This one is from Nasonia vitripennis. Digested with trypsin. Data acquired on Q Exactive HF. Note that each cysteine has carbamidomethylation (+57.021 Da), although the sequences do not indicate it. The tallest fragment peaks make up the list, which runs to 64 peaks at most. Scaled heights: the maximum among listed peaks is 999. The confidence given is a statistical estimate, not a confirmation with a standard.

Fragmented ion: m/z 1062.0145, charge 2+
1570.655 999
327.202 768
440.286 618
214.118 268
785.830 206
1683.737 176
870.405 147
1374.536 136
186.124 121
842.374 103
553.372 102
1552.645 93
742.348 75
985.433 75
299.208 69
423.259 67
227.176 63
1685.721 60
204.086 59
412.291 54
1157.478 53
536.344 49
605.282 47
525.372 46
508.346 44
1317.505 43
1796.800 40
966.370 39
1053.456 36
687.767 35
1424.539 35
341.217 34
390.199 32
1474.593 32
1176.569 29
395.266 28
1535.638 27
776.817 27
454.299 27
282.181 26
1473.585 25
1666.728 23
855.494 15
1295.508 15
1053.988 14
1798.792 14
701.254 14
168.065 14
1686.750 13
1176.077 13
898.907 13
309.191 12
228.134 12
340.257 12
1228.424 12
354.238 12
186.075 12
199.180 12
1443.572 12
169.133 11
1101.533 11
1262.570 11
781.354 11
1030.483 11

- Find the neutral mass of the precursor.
  2122.014 Da, where the mass equals 2 times (m/z − 1.00728).

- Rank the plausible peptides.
  NVLLLPVGCGDDGAHSQNEK, high

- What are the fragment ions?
  186.12 a2
199.18 LL-CO internal
214.12 b2
227.18 LL internal
299.21 a3
309.19 b3-H2O
327.20 b3
340.26 LLL internal
390.20 y3
412.29 a4
423.26 b4-NH3
440.29 b4
525.37 a5
536.34 b5-NH3
553.37 b5
605.28 y5
687.77 y13 2+
742.35 y6
776.82 y15-H2O 2+
785.83 y15 2+
842.37 y16 2+
870.41 y8
898.91 y17 2+
985.43 y9
1157.48 y11
1317.51 y12
1374.54 y13
1473.59 y14
1474.59 y14 13C
1552.65 y15-H2O
1570.66 y15
1666.73 y16-NH3
1683.74 y16
1796.80 y17

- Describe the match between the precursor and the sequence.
  Calculation gives m/z 1062.0129, hence an error of +1.5 ppm.